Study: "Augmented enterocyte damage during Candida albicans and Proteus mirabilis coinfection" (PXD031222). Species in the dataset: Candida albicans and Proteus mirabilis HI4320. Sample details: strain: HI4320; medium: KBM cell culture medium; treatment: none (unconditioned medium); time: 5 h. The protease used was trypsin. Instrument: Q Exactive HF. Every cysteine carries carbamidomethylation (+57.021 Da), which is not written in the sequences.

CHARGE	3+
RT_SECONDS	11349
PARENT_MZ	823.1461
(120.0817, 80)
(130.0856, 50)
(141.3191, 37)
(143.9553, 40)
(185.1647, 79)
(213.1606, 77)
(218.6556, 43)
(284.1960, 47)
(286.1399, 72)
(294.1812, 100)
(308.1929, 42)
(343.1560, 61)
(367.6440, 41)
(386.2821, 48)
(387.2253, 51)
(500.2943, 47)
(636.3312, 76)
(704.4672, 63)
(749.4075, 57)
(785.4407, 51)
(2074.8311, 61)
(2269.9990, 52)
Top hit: IVSSLVADVIMPPLGLLIGGIDFK - 0.90
Elemental formula: C116H195N25O31S
Explained intensity: 58%
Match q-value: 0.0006
Organism: Proteus mirabilis
Annotation: immonium F = 120.0817 | y1-NH3 = 130.0856 | a2 = 185.1647 | b2 = 213.1606 | LVA internal = 284.1960 | VAD internal = 286.1399 | y2 = 294.1812 | b4 = 387.2253 | y6 = 636.3312 | y7 = 749.4075 | b8 = 785.4407